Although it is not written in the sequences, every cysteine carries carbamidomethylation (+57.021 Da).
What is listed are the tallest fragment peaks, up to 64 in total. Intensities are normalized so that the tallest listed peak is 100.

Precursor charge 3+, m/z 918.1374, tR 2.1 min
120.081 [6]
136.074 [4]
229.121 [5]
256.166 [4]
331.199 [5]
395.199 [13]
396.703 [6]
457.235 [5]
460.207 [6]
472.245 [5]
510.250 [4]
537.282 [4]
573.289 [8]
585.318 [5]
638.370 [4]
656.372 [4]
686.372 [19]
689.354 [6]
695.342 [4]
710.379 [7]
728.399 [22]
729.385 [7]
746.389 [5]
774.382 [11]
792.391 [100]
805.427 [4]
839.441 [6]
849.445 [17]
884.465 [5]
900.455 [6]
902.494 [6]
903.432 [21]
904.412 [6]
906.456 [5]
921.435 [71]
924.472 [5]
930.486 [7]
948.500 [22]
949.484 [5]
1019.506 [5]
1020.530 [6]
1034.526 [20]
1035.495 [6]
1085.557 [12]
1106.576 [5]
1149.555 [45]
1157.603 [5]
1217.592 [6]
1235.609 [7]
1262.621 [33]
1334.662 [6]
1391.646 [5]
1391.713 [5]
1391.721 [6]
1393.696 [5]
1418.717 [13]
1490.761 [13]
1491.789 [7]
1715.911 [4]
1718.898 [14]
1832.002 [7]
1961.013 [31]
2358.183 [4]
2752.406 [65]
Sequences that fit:
* TKDDLIYVASEVGVLDIEPSNVTM[Oxidation]K [99%]
Modified residues: oxidation on M24; Calculated monoisotopic mass: 2751.3888 Da; Precursor mass error: +0.6 ppm; Backbone bonds with an ion: 16 of 24; Precursor neutral mass: 2751.390 Da
Explained peaks:
ion	m/z
Imm-Y	136.074
internal-VGV	256.166
y3-64	331.199
y3	395.199
y7^2	396.703
b4	460.207
b5	573.289
b6	686.372
y6	695.342
y7-64	728.399
y7-18	774.382
y7	792.391
b7	849.445
y8-18	903.432
y8-17	904.412
y8	921.435
b8-18	930.486
b8	948.500
b19-18^2	1020.530
y9	1034.526
y10-64	1085.557
b10	1106.576
y10	1149.555
b11-18	1217.592
b11	1235.609
y11	1262.621
b12	1334.662
b13	1391.713
y13	1418.717
b14	1490.761
b16	1718.898
b17	1832.002
b18	1961.013
b22	2358.183
precursor	2752.406

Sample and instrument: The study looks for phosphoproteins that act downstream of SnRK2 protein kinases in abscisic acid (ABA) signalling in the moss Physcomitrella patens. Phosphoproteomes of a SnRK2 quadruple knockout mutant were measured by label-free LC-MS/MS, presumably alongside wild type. Conditions of this sample: organism: Physcomitrella patens. Proteolysis: trypsin. Acquired on TripleTOF 5600.